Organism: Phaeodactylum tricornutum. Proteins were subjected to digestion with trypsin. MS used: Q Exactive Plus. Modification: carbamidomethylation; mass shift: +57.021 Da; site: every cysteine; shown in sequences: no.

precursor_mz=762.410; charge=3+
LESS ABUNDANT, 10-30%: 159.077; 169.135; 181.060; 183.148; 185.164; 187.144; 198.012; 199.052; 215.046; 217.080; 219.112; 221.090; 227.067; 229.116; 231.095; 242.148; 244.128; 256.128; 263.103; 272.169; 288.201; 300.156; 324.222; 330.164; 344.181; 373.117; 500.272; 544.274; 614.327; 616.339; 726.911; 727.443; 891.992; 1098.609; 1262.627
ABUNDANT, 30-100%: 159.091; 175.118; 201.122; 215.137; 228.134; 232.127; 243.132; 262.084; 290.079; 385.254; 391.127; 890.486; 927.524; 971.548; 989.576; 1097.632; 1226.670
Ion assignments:
391.127 → b3
1097.632 → y10
1226.670 → y11
927.524 → y8
262.084 → a2
385.254 → y3
290.079 → b2
175.118 → y1
727.443 → y6
242.148 → internal-AVA
344.181 → internal-ETL
330.164 → internal-VTE
300.156 → internal-EAV
272.169 → y2
373.117 → b3-H2O
Possible sequences:
1) CETLVTELLEAVAEKVDIPR - 0.99
Modifications: only the fixed ones
Formula: C99H169N25O34S
Calculated mass: 2284.1984 Da
Intensity explained: 36%
Cleavages seen: 9 of 19
Protein: Myosin 29 (C6JVY2)
Measured neutral mass: 2284.208 Da